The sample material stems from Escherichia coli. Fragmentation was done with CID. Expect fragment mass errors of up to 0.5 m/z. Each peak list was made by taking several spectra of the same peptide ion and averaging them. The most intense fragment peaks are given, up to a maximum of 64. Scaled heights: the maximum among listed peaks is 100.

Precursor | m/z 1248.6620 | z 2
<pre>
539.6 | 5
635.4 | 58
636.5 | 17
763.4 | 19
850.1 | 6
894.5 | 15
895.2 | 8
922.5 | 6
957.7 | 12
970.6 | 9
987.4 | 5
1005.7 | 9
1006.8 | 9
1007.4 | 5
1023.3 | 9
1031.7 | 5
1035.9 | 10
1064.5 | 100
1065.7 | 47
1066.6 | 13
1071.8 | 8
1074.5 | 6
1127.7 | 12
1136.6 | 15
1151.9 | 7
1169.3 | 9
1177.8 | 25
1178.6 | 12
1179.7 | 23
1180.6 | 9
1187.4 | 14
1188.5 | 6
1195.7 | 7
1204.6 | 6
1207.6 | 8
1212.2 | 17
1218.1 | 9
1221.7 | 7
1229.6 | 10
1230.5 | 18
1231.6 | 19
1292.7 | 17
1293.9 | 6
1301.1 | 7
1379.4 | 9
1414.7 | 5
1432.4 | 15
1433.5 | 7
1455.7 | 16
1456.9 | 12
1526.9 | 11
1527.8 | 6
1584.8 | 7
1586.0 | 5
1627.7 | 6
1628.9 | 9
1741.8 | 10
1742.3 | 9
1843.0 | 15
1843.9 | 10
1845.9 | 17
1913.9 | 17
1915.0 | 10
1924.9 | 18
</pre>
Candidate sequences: {"ELLAGVATNTAYLDGLMKPYLSR": 0.99}
Calculated monoisotopic mass: 2495.3094 Da
Share of listed intensity explained: 54%
Backbone bonds with an ion: 15 of 22
From protein: Transcription antitermination protein NusB (nusB, P0A780)
Residues: 50-72
Stretches of unproven order: E1-L2, L3-A4, G5-V6, P19-R23
Peak labels:
mz,ion
635.4,y5+
763.4,y6+ +K
894.5,y7+ +M
1007.4,y8+ +L
1064.5,y9+ +G
1179.7,y10+ +D
1292.7,y11+ +L
1455.7,y12+ +Y
1526.9,y13+ +A
1627.7,y14+ +T
1741.8,y15+ +N
1843.0,y16+ +T
1913.9,y17+ +A
957.7,y17++
1035.9,y19++ +GV
1127.7,y21++ +LA
970.6,b10+
1204.6,b12+ +AY
1414.7,b14-H2O+
1584.8,b16-H2O+
636.5,y5+ 13C
1065.7,y9+ 13C
1180.6,y10+ 13C
1527.8,y13+ 13C
1586.0,b16-H2O+ 13C
1915.0,y17+ 13C